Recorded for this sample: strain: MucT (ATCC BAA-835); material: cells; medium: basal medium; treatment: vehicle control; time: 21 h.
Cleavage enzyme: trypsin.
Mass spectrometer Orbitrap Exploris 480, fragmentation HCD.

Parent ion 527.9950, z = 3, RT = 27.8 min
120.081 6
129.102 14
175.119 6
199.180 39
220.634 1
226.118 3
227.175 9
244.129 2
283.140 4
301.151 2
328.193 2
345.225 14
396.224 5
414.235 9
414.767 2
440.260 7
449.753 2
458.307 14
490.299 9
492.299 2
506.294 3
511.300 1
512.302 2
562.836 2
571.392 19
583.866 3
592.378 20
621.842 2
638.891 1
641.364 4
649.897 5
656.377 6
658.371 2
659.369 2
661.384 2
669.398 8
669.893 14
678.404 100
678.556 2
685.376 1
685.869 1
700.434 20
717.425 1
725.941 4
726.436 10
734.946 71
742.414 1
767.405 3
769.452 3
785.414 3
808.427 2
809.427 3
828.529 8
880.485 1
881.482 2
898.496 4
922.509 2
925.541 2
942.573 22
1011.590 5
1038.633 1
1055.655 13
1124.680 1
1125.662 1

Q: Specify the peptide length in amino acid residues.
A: It contains 14 residues.

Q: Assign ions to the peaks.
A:
m/z 175.119: y(1)+
m/z 199.180: a(2)+
m/z 227.175: b(2)+
m/z 244.129: int DK
m/z 301.151: int GDK
m/z 345.225: y(3)+
m/z 414.235: int LGDK
m/z 414.767: y(7)++
m/z 458.307: y(4)+
m/z 490.299: y(13)+++
m/z 506.294: b(9)++
m/z 562.836: b(10)++
m/z 571.392: y(5)+
m/z 583.866: y(10)-NH3++
m/z 592.378: y(10)++
m/z 649.897: y(11)++
m/z 669.398: y(12)-H2O++
m/z 669.893: y(12)-NH3++
m/z 678.404: y(12)++
m/z 700.434: y(6)+
m/z 725.941: y(13)-H2O++
m/z 726.436: y(13)-NH3++
m/z 734.946: y(13)++
m/z 828.529: y(7)+
m/z 925.541: y(8)-NH3+
m/z 942.573: y(8)+
m/z 1011.590: b(9)+
m/z 1038.633: y(9)-NH3+
m/z 1055.655: y(9)+

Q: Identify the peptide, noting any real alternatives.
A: ILGDKLNKELIGLR
Confidence: 99%
Alternative assignments: -